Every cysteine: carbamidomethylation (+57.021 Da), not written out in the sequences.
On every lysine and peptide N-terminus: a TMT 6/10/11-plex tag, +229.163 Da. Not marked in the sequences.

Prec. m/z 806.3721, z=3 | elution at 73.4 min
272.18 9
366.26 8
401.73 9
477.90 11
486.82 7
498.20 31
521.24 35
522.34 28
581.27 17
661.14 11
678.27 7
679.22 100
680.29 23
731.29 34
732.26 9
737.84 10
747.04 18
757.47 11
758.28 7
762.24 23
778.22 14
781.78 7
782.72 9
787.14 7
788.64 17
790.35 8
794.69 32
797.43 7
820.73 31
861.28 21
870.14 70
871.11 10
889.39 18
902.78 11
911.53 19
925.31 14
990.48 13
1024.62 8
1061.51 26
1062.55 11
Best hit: YQPLASTASDNDFVT[+79.9663]PEPR (0.90)
Mods: phosphorylation on T15 | Theoretical neutral mass: 2416.1151 Da | Cleavages seen: 11 of 18 | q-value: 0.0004 | From protein: Condensin complex subunit 1 (NCAPD2, Q15021) | Position in protein: 1325-1343 | Taxon: Homo sapiens | Residues the ladder does not order: Y1-Q2, P3-L4, S9-D12, P16-E17, P18-R19
Labelled peaks:
* 272.18 = y2
* 498.20 = y4
* 679.22 = y5
* 778.22 = y6
* 925.31 = y7
* 521.24 = b2
* 731.29 = b4
* 366.26 = b4++
* 401.73 = b5++
* 889.39 = b6
* 990.48 = b7
* 1061.51 = b8
* 747.04 = b12++
* 820.73 = b13++
* 870.14 = b14++
* 581.27 = y5-H3PO4
* 661.14 = y5-H2O
* 794.69 = y15-H3PO4++
* 737.84 = b12-H2O++
* 911.53 = b15-H3PO4++
* 1024.62 = b17-H3PO4++
* 732.26 = b4 M+1
* 1062.55 = b8 M+1

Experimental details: Derived from Homo sapiens. Sample details: strain: HEK293T; material: cells; extract: phosphopeptide enrichment (Fe-NTA); fraction: 3. The protein sample was treated with trypsin for digestion. Mass spectrometer: Orbitrap Fusion Lumos. Fragmentation method: CID. Fragment masses are of low resolution, good to about 0.5 m/z.